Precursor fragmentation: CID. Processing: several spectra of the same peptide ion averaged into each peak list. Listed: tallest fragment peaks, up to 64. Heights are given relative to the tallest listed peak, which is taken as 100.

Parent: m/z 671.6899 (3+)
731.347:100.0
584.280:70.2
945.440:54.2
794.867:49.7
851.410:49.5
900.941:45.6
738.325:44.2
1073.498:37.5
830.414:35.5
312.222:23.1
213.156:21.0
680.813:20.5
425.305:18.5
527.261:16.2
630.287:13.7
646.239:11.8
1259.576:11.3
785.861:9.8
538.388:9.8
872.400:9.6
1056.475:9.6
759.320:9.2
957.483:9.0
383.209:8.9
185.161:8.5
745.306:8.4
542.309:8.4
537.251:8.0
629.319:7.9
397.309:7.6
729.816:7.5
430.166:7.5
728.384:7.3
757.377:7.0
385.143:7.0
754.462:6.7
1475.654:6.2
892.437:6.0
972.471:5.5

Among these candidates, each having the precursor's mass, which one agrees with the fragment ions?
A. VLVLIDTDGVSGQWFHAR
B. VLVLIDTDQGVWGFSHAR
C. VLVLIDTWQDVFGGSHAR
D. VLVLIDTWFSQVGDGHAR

C - VLVLIDTWQDVFGGSHAR. Totals of matched b and y ions: 15 for A, 15 for B, 22 for C and 17 for D.

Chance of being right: 0.99
Peak assignments:
185.161	a2
213.156	b2
312.222	b3
383.209	y3
397.309	a4
425.305	b4
430.166	int(WQD)
527.261	y5
537.251	y10^2+
538.388	b5
584.280	y6
630.287	y11^2+
680.813	y12^2+
729.816	y13-17^2+
731.347	y7
738.325	y13^2+
754.462	b7
785.861	y14-18^2+
794.867	y14^2+
830.414	y8
851.410	y15^2+
900.941	y16^2+
945.440	y9
957.483	y17^2+
1056.475	y10-17
1073.498	y10
1259.576	y11
1475.654	y13